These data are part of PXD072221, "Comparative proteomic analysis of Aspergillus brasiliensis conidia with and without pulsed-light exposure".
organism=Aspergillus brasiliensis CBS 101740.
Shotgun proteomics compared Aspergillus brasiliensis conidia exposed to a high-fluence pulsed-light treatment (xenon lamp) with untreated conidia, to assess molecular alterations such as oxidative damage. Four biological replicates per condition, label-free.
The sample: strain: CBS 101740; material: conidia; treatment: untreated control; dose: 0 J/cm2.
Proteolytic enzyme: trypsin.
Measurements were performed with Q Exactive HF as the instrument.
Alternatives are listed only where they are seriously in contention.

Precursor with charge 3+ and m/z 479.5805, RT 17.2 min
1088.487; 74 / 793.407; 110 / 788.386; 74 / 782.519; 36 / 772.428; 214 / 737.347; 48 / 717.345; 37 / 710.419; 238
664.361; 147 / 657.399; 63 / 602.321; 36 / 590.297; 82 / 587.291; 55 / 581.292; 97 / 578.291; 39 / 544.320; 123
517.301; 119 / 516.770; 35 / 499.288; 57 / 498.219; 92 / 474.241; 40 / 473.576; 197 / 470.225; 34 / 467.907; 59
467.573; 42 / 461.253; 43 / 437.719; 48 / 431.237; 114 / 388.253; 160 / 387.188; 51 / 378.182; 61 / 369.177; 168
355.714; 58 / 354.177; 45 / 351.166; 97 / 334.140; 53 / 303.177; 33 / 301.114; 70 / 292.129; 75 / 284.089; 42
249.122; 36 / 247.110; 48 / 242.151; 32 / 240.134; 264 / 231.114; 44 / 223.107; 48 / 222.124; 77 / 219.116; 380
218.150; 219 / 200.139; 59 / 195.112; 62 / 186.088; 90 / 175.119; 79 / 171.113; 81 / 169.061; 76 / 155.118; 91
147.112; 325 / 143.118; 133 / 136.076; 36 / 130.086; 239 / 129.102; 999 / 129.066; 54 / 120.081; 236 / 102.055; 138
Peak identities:
147.112 → y1
218.150 → y2
388.253 → y4
517.301 → y5
664.361 → y6
793.407 → y7
461.253 → y8++
590.297 → y10++
387.188 → b3
129.102 → y1-H2O
130.086 → y1-NH3
200.139 → y2-H2O
499.288 → y5-H2O
516.770 → y9-H2O++
581.292 → y10-H2O++
240.134 → b2-H2O
369.177 → b3-H2O
498.219 → b4-H2O
378.182 → b6-H2O++
1088.487 → b9-H2O
102.055 → a1
473.576 → parent-H2O+++
143.118 → int. GL-CO
171.113 → int. GL
242.151 → int. GLA
334.140 → int. FEG
120.081 → imm(F)
Best candidate: EKEEKEFEGLAK
ID confidence: near certain
Modifications: none
Chemical formula: C63H101N15O23
Mass error: +0.1 ppm
Share of listed intensity explained: 60%
Protein: Histidine kinase/HSP90-like ATPase domain-containing protein (ASPBRDRAFT_131464, A0A1L9UCE4)
Species: Aspergillus brasiliensis